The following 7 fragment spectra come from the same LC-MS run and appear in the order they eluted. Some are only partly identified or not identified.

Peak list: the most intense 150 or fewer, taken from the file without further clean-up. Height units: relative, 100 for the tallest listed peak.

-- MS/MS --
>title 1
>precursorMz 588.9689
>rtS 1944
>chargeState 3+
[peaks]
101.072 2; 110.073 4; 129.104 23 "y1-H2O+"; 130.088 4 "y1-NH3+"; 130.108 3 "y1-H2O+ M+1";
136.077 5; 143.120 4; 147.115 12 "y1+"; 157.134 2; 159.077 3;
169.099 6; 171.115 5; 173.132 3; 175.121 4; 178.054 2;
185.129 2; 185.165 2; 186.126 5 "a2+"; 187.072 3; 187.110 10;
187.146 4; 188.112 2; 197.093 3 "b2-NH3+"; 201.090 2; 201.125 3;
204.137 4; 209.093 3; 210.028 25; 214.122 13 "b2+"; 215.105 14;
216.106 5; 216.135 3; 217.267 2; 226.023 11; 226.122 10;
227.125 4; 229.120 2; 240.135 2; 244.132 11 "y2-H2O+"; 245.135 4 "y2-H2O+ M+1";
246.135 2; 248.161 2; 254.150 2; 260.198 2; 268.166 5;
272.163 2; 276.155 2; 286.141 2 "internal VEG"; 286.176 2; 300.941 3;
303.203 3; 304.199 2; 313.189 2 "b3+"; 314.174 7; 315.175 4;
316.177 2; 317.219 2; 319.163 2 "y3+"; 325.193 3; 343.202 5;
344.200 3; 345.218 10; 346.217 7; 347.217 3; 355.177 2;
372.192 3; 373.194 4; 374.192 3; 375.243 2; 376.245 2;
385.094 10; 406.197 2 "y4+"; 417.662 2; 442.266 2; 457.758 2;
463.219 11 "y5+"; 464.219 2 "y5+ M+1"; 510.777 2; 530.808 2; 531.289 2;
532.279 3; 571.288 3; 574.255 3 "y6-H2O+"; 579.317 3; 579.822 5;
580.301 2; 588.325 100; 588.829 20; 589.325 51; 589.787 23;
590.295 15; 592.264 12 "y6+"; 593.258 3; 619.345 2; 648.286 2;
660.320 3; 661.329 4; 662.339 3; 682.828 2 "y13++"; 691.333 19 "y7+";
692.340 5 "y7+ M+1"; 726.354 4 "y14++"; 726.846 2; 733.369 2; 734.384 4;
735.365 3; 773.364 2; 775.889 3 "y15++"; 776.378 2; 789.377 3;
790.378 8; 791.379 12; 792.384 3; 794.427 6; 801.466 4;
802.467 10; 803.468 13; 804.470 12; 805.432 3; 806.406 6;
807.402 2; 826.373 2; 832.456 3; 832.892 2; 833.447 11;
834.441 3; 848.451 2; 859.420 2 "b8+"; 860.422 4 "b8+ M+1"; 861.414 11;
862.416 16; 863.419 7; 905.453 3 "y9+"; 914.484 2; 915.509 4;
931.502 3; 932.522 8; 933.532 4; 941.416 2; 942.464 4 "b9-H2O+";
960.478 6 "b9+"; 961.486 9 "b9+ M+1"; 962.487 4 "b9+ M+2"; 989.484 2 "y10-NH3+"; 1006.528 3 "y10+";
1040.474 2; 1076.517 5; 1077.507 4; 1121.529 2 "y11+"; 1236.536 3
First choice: VNVSKDN[Deamidated]TTIVEGSGDK at M+1
Estimated confidence: fairly confident

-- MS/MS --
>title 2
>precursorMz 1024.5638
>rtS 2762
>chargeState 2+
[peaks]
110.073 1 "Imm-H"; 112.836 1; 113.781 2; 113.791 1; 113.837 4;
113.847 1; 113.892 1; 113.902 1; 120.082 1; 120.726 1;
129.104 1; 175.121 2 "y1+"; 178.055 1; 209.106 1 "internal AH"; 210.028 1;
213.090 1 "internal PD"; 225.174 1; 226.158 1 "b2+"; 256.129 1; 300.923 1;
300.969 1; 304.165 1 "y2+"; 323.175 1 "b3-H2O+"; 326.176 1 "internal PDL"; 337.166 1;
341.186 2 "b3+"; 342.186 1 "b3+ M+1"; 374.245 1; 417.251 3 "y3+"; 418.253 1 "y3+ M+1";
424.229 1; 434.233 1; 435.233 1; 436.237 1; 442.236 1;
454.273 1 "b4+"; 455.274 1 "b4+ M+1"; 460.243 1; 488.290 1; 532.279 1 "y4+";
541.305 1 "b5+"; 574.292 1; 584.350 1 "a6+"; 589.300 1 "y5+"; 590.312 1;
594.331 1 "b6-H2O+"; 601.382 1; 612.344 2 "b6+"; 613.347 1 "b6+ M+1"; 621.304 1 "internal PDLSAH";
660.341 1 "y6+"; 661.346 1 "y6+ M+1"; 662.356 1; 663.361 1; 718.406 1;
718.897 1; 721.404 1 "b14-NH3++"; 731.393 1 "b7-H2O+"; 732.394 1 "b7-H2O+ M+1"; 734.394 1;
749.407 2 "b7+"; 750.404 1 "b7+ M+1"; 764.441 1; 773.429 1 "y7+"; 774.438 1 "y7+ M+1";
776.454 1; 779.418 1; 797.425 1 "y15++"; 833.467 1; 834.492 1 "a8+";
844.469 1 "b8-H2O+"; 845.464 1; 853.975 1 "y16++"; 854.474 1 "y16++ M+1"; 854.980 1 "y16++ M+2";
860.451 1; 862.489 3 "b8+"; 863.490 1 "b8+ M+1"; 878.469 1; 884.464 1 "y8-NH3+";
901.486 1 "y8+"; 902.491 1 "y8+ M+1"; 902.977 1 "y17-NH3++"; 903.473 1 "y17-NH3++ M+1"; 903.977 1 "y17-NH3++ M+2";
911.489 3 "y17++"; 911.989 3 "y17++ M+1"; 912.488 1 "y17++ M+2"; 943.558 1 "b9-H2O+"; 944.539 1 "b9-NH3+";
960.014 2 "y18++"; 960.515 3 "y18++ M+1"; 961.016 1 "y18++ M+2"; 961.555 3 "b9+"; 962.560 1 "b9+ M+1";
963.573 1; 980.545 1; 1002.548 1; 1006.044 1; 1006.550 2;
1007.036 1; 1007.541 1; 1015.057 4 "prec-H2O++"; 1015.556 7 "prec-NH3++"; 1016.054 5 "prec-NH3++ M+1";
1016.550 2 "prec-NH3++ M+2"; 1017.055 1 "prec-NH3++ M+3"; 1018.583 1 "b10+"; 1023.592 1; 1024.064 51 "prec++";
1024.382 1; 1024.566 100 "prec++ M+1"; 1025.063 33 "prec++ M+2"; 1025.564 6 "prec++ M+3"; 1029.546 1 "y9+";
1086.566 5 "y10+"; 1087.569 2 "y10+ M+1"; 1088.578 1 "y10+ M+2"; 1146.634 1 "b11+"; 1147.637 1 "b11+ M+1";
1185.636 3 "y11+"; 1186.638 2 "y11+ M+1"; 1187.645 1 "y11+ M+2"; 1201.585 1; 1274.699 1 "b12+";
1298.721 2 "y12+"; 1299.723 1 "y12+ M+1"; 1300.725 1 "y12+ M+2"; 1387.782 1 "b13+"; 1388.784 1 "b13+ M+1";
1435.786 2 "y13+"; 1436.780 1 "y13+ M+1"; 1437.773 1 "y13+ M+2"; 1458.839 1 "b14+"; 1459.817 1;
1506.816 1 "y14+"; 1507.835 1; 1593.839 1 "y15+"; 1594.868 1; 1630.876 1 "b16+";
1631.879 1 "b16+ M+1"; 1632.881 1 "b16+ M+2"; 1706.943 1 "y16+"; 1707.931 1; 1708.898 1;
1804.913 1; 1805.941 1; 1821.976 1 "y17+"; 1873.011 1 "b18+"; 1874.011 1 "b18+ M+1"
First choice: KPDLSAHLVGQQIAGDLER at M+1
Estimated confidence: confident

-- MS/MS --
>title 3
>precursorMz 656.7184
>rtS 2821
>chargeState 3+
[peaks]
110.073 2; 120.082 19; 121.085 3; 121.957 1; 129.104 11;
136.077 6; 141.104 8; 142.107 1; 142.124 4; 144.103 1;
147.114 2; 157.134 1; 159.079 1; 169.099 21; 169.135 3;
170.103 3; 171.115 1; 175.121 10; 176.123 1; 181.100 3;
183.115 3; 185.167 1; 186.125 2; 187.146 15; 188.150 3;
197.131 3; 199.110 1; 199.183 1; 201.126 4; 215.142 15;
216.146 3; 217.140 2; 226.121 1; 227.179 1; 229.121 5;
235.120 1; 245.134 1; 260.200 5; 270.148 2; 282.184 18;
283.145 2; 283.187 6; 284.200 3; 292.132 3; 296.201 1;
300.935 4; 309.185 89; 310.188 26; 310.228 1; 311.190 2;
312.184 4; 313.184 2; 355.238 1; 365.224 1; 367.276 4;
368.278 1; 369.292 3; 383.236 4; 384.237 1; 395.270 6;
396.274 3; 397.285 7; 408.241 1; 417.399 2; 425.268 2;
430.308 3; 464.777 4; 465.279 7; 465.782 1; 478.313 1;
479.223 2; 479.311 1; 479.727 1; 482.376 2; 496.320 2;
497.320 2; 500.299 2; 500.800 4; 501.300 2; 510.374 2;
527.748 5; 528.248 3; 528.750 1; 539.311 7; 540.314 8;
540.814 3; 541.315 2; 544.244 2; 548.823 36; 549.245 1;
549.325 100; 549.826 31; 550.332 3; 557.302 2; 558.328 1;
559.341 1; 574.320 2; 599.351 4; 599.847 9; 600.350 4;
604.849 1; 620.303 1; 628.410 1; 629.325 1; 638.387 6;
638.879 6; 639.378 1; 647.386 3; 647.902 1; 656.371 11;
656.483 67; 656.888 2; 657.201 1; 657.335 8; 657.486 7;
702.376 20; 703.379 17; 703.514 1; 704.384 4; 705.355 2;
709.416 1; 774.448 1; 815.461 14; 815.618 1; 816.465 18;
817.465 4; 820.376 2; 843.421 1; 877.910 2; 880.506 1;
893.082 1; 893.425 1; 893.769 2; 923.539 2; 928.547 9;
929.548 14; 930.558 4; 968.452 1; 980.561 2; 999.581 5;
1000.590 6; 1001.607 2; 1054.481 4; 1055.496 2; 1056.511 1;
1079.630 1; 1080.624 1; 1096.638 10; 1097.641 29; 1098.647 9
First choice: unknown

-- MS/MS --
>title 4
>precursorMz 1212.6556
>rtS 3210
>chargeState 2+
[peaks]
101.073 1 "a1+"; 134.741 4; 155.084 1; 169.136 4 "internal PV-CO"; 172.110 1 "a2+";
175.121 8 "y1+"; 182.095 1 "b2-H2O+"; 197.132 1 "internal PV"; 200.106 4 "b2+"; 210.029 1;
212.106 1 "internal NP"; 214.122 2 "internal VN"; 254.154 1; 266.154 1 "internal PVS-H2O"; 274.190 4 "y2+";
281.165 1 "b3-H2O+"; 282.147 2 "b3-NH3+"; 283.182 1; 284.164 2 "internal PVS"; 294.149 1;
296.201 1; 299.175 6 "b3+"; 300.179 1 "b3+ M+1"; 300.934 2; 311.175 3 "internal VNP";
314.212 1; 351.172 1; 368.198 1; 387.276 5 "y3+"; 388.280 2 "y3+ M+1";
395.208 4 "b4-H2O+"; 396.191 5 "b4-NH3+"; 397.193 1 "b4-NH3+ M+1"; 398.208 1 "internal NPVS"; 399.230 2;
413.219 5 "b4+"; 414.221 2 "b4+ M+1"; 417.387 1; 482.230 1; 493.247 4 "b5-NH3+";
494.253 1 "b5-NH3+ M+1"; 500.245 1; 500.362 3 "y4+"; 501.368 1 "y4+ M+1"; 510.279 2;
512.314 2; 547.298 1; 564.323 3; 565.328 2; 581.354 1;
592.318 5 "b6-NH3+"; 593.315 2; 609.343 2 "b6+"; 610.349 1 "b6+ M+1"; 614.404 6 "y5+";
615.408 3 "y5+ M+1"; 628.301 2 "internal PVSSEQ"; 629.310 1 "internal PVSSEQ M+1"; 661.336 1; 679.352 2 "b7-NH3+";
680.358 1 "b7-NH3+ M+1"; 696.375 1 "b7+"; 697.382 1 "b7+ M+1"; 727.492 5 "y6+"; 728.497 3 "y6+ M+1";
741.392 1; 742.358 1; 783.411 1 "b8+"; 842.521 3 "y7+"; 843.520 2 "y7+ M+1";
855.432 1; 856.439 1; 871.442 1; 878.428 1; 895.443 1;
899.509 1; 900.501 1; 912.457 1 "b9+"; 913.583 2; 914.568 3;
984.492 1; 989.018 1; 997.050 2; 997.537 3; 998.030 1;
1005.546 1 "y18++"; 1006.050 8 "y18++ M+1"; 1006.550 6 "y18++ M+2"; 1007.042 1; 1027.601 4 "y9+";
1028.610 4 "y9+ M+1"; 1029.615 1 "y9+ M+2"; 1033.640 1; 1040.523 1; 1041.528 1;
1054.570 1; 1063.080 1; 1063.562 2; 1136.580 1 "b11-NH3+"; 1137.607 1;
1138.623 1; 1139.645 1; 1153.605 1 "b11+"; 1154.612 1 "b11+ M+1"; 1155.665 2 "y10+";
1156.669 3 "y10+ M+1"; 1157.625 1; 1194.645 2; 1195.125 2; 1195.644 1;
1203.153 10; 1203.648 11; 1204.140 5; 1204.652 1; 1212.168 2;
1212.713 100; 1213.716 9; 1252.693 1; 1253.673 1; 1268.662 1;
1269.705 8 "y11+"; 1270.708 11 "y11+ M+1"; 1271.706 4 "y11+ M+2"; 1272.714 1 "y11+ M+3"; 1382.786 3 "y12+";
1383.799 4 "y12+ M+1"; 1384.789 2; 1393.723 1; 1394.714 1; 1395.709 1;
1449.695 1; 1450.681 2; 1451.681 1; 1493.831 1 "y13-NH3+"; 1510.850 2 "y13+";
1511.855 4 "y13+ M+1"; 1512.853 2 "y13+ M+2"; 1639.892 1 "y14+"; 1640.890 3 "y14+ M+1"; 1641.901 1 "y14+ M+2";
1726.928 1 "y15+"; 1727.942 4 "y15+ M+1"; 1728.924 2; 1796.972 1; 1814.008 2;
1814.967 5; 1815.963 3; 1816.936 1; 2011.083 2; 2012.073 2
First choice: QAVNPVSSEQINQNADINLLVR at M+2
Estimated confidence: confident

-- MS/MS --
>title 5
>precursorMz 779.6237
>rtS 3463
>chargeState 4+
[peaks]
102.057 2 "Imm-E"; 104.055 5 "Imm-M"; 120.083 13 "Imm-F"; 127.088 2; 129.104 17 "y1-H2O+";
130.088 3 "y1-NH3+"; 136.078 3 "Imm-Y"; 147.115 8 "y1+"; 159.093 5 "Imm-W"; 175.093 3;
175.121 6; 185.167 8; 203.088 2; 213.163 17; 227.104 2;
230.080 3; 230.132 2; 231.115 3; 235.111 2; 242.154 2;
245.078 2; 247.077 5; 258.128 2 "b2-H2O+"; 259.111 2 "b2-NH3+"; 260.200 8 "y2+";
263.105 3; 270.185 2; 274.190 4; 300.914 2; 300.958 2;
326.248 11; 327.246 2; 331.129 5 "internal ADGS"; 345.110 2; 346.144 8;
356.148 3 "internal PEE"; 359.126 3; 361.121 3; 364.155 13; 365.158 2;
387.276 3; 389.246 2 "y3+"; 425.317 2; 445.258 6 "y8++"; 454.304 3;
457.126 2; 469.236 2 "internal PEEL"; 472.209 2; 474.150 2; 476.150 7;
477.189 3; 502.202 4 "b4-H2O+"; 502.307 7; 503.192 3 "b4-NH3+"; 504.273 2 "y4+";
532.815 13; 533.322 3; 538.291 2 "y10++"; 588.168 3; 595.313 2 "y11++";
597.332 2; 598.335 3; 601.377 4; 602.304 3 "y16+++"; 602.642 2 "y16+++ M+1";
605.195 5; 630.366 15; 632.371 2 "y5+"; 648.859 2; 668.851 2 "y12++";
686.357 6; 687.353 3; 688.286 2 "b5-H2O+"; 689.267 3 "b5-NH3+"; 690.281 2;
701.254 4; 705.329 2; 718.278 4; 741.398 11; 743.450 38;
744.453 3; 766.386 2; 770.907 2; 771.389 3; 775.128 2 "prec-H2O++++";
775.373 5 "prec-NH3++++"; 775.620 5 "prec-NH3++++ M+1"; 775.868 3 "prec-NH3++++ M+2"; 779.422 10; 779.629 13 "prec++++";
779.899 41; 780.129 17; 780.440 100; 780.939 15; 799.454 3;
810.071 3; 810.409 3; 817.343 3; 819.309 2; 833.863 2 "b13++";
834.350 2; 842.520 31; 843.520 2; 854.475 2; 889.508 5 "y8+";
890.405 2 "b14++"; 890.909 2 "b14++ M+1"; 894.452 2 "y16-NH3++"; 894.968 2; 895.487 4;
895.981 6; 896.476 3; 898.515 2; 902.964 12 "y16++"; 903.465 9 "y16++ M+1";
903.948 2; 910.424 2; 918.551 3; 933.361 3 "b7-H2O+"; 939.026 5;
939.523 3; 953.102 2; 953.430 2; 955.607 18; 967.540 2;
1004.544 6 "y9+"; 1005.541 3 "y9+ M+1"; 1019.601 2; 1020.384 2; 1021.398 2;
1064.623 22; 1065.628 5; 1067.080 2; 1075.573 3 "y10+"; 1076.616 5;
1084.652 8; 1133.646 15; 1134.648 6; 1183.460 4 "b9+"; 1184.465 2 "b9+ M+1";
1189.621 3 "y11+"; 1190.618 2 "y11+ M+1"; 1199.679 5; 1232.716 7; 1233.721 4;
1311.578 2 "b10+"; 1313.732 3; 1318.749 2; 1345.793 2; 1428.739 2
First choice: QFEDWMNS[Dehydrated]YKPEELFNADGSLKDELK
Estimated confidence: leaning

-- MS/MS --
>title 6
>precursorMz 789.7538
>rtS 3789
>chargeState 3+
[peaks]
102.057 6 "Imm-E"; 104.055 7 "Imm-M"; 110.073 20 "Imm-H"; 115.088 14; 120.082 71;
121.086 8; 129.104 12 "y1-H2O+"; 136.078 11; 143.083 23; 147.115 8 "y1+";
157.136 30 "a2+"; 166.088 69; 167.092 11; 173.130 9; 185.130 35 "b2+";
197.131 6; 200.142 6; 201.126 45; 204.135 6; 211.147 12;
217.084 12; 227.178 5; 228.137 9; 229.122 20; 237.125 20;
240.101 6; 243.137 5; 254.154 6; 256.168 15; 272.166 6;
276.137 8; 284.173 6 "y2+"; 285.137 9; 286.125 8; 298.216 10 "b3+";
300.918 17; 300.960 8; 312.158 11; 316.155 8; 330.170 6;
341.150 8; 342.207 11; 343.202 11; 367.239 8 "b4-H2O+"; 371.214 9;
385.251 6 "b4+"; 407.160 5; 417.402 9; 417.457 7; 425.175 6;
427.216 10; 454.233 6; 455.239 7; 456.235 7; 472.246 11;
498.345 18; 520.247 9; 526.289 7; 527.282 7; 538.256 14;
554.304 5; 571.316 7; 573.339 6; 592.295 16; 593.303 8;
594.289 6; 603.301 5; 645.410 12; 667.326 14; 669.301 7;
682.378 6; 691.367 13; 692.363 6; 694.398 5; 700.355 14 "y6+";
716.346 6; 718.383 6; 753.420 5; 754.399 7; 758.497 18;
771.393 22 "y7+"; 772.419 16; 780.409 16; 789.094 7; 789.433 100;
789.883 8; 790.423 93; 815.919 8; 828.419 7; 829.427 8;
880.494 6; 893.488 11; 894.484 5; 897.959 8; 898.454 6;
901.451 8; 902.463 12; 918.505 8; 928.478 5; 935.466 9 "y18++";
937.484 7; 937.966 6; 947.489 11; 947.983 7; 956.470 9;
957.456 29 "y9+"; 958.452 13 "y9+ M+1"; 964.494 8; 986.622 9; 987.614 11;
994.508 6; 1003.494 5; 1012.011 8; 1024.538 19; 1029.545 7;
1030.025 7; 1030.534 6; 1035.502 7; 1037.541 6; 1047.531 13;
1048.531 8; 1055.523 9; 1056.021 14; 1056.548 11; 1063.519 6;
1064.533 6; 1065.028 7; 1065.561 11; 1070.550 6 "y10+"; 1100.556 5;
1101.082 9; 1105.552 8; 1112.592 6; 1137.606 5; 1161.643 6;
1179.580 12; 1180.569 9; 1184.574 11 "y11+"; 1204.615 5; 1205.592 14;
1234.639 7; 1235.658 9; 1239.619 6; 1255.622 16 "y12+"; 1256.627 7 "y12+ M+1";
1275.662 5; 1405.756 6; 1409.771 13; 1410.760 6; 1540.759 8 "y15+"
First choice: ALLSLDTIDAVANIGEAGN[Deamidated]MLHK
Estimated confidence: leaning

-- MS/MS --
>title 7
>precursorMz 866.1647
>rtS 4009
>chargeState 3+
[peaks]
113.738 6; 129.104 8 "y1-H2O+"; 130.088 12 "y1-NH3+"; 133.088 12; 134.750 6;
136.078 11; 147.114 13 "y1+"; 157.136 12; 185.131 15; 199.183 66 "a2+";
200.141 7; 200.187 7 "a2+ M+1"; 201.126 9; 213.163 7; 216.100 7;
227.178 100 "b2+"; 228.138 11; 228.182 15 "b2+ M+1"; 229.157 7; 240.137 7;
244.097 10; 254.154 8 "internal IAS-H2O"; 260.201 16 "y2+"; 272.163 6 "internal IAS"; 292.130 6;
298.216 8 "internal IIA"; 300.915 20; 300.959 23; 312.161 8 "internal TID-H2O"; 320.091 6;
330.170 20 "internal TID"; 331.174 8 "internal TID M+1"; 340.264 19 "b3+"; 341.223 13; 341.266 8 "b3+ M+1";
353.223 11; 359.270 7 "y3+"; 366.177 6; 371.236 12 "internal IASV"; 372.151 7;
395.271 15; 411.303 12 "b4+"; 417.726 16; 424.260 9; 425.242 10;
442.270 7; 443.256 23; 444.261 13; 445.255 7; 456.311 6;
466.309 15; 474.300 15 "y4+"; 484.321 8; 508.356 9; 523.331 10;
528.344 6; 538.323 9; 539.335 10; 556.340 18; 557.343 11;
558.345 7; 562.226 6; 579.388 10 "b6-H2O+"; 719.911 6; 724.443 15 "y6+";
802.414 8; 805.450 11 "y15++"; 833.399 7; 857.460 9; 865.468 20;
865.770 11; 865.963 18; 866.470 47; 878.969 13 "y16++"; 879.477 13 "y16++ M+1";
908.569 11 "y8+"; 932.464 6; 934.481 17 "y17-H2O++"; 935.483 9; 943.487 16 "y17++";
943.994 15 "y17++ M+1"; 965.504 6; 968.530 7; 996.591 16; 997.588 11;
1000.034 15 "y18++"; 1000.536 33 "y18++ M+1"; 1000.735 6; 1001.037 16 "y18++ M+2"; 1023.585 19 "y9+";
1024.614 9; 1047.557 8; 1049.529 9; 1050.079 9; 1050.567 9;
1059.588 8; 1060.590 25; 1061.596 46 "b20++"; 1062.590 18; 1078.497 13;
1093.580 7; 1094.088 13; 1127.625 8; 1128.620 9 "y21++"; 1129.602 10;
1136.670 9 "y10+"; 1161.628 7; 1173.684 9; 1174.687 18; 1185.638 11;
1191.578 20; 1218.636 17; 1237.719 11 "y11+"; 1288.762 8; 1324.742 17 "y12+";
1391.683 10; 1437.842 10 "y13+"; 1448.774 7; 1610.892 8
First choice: LIIASVLEM[Oxidation]GDLSTIDALHLDVIK at M+1
Estimated confidence: confident

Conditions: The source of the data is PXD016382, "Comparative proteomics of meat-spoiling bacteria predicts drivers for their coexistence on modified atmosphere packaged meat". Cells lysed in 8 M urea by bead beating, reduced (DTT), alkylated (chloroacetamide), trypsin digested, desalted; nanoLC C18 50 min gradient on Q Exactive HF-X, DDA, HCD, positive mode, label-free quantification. Conditions of this sample: material: bacterial cells; medium: meat simulation medium; time: exponential growth phase. Enzymatic digestion was performed using trypsin. The spectra come from Q Exactive HF-X, and fragmentation was by HCD.